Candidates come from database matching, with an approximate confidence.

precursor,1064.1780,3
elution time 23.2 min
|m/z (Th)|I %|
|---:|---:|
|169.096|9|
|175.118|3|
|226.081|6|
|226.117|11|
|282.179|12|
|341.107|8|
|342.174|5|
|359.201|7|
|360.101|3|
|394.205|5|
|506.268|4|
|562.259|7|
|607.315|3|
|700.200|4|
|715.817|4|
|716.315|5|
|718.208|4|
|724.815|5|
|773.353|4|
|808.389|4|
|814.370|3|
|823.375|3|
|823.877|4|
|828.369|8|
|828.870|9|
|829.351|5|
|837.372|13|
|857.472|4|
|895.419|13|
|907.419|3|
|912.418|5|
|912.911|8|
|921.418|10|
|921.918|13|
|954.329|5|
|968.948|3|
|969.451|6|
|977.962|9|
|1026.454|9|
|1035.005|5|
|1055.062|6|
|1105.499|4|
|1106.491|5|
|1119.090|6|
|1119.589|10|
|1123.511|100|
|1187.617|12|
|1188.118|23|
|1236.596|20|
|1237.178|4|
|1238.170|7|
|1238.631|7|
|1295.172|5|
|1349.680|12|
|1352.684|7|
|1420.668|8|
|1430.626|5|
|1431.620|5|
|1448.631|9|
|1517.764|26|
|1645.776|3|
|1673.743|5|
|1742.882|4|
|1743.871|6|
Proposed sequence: ENDEDDVHQRPLPQPALLPMSSNTFPSR
Reliability: almost certain, 99%
Runners-up: none found
Molecular formula: C136H212N40O47S
Precursor error: -0.9 ppm
Observed mass: 3189.512 Da
Order not fixed by the main ion series: E1-D6, R10-L12, P13-Q14, P15-A16, S22-N23, P26-S27
What each peak is:
| m/z | ion |
|---|---|
| 169.096 | int PA |
| 175.118 | y1 |
| 226.081 | b2-H2O |
| 226.117 | int PQ |
| 282.179 | int PAL |
| 341.107 | b3-H2O |
| 342.174 | y3-NH3 |
| 359.201 | y3 |
| 360.101 | int DED |
| 394.205 | int PQPA |
| 506.268 | y4 |
| 562.259 | y10^2+ |
| 607.315 | y5 |
| 700.200 | b6-H2O |
| 715.817 | b12-H2O^2+ |
| 716.315 | b12-H2O^2+ isotope |
| 718.208 | b6 |
| 724.815 | b12^2+ |
| 808.389 | y7 |
| 828.369 | b14-H2O^2+ |
| 828.870 | b14-H2O^2+ isotope |
| 837.372 | b14^2+ |
| 895.419 | y8 |
| 912.418 | b16-H2O^2+ |
| 912.911 | b16-NH3^2+ |
| 921.418 | b16^2+ |
| 921.918 | b16^2+ isotope |
| 954.329 | b8 |
| 968.948 | b17-H2O^2+ |
| 969.451 | b17-NH3^2+ |
| 977.962 | b17^2+ |
| 1026.454 | y9 |
| 1055.062 | y19^2+ |
| 1105.499 | y10-H2O |
| 1106.491 | y10-NH3 |
| 1119.090 | y20^2+ |
| 1119.589 | y20^2+ isotope |
| 1123.511 | y10 |
| 1187.617 | y21^2+ |
| 1188.118 | y21^2+ isotope |
| 1236.596 | y11 |
| 1349.680 | y12 |
| 1430.626 | b12-H2O |
| 1431.620 | b12-H2O isotope |
| 1448.631 | b12 |
| 1517.764 | y14 |
| 1673.743 | b14 |
| 1742.882 | y16 |
| 1743.871 | y16 isotope |

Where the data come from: Taxonomy: Homo sapiens. Conditions of this sample: strain: HEK293T; material: virus-like particles; genotype: GAG-unrelated bait (control). Digest: trypsin. Fragmentation used: HCD.